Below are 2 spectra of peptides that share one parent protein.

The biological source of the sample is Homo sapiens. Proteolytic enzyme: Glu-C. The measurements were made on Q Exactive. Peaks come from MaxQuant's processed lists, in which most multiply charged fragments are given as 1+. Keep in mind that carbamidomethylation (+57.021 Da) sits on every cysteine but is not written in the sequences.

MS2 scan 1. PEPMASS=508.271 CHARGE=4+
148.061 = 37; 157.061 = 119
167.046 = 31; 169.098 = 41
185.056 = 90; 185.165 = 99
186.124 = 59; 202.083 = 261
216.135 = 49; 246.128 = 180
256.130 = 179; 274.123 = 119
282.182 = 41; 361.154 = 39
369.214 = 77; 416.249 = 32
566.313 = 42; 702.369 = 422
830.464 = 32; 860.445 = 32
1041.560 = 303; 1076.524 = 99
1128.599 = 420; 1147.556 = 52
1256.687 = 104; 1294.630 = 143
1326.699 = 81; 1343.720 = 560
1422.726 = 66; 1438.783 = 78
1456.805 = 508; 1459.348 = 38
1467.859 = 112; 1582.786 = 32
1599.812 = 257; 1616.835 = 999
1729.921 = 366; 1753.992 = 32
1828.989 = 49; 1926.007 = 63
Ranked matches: {"SNVLCLSKSPNKHNRLY": "99%"}
Interpreted peaks:
148.061 = 37 <?>; 157.061 = 119 <?>
167.046 = 31 <?>; 169.098 = 41 <?>
185.056 = 90 <b2-NH3>; 185.165 = 99 <?>
186.124 = 59 <?>; 202.083 = 261 <b2>
216.135 = 49 <int SK>; 246.128 = 180 <int LC-CO>
256.130 = 179 <?>; 274.123 = 119 <int LC>
282.182 = 41 <?>; 361.154 = 39 <int CLS>
369.214 = 77 <?>; 416.249 = 32 <int LSKS>
566.313 = 42 <?>; 702.369 = 422 <y5>
830.464 = 32 <y6>; 860.445 = 32 <?>
1041.560 = 303 <y8>; 1076.524 = 99 <?>
1128.599 = 420 <y9>; 1147.556 = 52 <?>
1256.687 = 104 <y10>; 1294.630 = 143 <?>
1326.699 = 81 <y11-NH3>; 1343.720 = 560 <y11>
1422.726 = 66 <?>; 1438.783 = 78 <y12-H2O>
1456.805 = 508 <y12>; 1459.348 = 38 <?>
1467.859 = 112 <?>; 1582.786 = 32 <?>
1599.812 = 257 <y13-NH3>; 1616.835 = 999 <y13>
1729.921 = 366 <y14>; 1753.992 = 32 <?>
1828.989 = 49 <y15>; 1926.007 = 63 <y16-NH3>

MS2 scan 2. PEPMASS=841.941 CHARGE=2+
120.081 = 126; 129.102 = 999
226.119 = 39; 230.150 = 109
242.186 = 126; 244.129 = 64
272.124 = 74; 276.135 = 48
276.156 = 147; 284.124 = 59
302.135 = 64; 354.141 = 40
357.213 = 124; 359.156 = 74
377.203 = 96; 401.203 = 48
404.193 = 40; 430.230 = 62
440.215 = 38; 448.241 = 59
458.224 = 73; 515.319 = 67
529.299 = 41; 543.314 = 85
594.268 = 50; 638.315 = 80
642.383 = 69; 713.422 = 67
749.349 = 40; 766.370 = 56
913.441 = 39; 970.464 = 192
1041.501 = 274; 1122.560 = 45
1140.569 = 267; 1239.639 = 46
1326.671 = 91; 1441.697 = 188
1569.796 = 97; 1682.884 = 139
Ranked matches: {"IKDSVVAGFQW[Trp->Kynurenin]ATKE": "90%"}
Interpreted peaks:
120.081 = 126 <F immonium>; 129.102 = 999 <?>
226.119 = 39 <?>; 230.150 = 109 <int TK>
242.186 = 126 <b2>; 244.129 = 64 <int KD>
272.124 = 74 <?>; 276.135 = 48 <int FQ>
276.156 = 147 <y2>; 284.124 = 59 <int DSV-H2O>
302.135 = 64 <int DSV>; 354.141 = 40 <?>
357.213 = 124 <b3>; 359.156 = 74 <?>
377.203 = 96 <y3>; 401.203 = 48 <int DSVV>
404.193 = 40 <int AGFQ>; 430.230 = 62 <y4-H2O>
440.215 = 38 <?>; 448.241 = 59 <y4>
458.224 = 73 <?>; 515.319 = 67 <a5>
529.299 = 41 <?>; 543.314 = 85 <b5>
594.268 = 50 <?>; 638.315 = 80 <y5>
642.383 = 69 <b6>; 713.422 = 67 <b7>
749.349 = 40 <y6-NH3>; 766.370 = 56 <y6>
913.441 = 39 <y7>; 970.464 = 192 <y8>
1041.501 = 274 <y9>; 1122.560 = 45 <y10-H2O>
1140.569 = 267 <y10>; 1239.639 = 46 <y11>
1326.671 = 91 <y12>; 1441.697 = 188 <y13>
1569.796 = 97 <y14>; 1682.884 = 139 <p>

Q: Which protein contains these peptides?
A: Elongation factor 2 (EEF2, P13639).

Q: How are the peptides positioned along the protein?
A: SNVLCLSKSPNKHNRLY (587-603), IKDSVVAGFQWATKE (675-689).

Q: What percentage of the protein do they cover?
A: Covered: 32 of 858 residues = 4%.